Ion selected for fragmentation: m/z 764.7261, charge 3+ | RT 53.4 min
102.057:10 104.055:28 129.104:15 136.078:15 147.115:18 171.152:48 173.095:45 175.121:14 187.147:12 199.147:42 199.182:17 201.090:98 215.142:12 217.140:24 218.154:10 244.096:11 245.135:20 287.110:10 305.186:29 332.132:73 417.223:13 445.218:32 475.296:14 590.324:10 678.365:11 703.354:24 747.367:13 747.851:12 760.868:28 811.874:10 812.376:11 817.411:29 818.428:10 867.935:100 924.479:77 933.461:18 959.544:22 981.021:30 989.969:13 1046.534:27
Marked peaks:
147.12,y1 +K
218.15,y2 +A
305.19,y3 +S
475.30,y5 +AV
590.32,y6 +D
933.46,y9 +DLD
703.35,y14^2+
760.87,y15^2+ +D
817.41,y16^2+ +I
867.94,y17^2+ +T
924.48,y18^2+ +I
981.02,y19^2+ +L
1046.53,y20^2+ +M
201.09,b2 +AE
332.13,b3 +M
445.22,b4 +L
129.10,y1-H2O
173.10,a2
417.22,a4
187.15,int(IT-CO)
215.14,int(IT)
217.14,int(ML-CO)
245.14,int(ML)
102.06,imm. E
104.06,imm. M
Proposed sequence: AEMLITIDGESAKDLDDAVSAK (very strong, 99%)
Formula: C96H162N24O38S
Protein's organism: Brochothrix thermosphacta

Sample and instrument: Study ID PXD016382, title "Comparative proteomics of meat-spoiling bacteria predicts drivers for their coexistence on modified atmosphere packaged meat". Sample details: material: bacterial cells; medium: meat simulation medium; time: exponential growth phase. Digestion enzyme: trypsin. Spectra were acquired by HCD fragmentation; the instrument was Q Exactive HF-X.